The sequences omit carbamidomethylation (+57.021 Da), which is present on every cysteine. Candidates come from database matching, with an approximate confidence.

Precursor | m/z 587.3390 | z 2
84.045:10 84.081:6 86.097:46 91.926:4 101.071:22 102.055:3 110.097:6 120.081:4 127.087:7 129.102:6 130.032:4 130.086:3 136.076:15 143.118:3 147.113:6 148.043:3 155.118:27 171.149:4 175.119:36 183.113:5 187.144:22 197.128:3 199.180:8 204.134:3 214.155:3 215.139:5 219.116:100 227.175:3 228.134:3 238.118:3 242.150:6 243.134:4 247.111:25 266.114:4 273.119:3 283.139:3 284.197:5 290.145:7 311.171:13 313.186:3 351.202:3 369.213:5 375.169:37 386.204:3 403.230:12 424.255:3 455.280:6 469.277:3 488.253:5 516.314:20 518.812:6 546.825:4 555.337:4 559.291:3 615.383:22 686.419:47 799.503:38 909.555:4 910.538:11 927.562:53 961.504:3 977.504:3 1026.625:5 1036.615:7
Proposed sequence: M(+15.99)VQLAVLIDR (near certain)
Theoretical neutral mass: 1172.6587 Da | Precursor mass error: +4.0 ppm | Backbone bonds with an ion: 9 of 9 | Protein match: Bifunctional protein PyrR (pyrR, A3DE09) | Residues: 127-136 | Neutral mass: 1172.663 Da
Annotation:
84.045  imm. Q-NH3
86.097  imm. L/I
101.071  imm. Q
175.119  y1
183.113  b2-CH4SO
199.180  int(LI-CO)
214.155  int(QL-CO)
219.116  a2
227.175  int(LI)
228.134  int(VQ)
242.150  int(QL)
247.111  b2
273.119  y2-NH3
284.197  int(LAV)
290.145  y2
311.171  b3-CH4SO
313.186  int(QLA)
375.169  b3
386.204  y3-NH3
403.230  y3
424.255  b4-CH4SO
455.280  y8-H2O++
488.253  b4
516.314  y4
555.337  prec-CH4SO++
559.291  b5
615.383  y5
686.419  y6
799.503  y7
909.555  y8-H2O
910.538  y8-NH3
927.562  y8
1026.625  y9

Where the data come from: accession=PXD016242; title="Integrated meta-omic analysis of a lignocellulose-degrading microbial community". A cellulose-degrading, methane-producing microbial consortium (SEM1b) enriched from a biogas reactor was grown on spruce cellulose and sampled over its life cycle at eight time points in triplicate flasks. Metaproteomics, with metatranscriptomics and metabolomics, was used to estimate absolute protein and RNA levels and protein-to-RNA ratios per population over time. The digest was prepared with trypsin. Fragmentation by HCD; spectra measured on Q Exactive.